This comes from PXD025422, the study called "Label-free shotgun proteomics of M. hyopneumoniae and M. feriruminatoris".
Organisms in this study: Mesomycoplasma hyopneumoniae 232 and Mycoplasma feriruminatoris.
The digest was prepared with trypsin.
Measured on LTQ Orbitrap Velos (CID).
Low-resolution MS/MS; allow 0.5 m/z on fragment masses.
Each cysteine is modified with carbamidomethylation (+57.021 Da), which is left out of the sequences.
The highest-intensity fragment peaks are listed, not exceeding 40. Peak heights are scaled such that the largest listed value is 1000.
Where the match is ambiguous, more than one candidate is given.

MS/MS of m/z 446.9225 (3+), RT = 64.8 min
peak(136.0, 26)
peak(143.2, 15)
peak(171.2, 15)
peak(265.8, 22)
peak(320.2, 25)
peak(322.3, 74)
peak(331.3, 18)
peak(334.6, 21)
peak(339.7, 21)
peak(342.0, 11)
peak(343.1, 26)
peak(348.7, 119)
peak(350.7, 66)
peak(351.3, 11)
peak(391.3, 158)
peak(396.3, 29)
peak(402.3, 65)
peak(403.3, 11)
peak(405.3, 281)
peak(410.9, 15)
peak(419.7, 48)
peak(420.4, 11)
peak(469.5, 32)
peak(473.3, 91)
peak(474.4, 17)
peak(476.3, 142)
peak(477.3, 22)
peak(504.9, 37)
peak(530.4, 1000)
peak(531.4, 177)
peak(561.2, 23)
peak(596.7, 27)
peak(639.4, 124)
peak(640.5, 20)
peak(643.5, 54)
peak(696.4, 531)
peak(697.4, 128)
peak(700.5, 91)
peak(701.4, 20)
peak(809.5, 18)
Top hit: RATFYGIGAAIAK
Chance of being right: 99%
Also possible: nothing close
Modified residues: none
Molecular formula: C62H99N17O16
Matched intensity: 90%
Bonds covered: 7 of 12
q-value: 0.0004
Protein: L-lactate dehydrogenase (ldh, P0C0J2)
Residues: 228-240
Precursor neutral mass: 1337.746 Da
Explained peaks: 136.0 is immonium Y; 265.8 is y6²⁺; 320.2 is b5²⁺; 322.3 is y7²⁺; 331.3 is y3; 339.7 is b6-H2O²⁺; 348.7 is b6²⁺; 350.7 is y8²⁺; 396.3 is b7-H2O²⁺; 402.3 is y4; 403.3 is y4+i; 405.3 is b7²⁺; 469.5 is b9²⁺; 473.3 is y5; 474.4 is y5+i; 476.3 is b4; 477.3 is b4+i; 504.9 is b10²⁺; 530.4 is y6; 531.4 is y6+i; 639.4 is b5; 640.5 is b5+i; 643.5 is y7; 696.4 is b6; 697.4 is b6+i; 700.5 is y8; 701.4 is y8+i; 809.5 is b7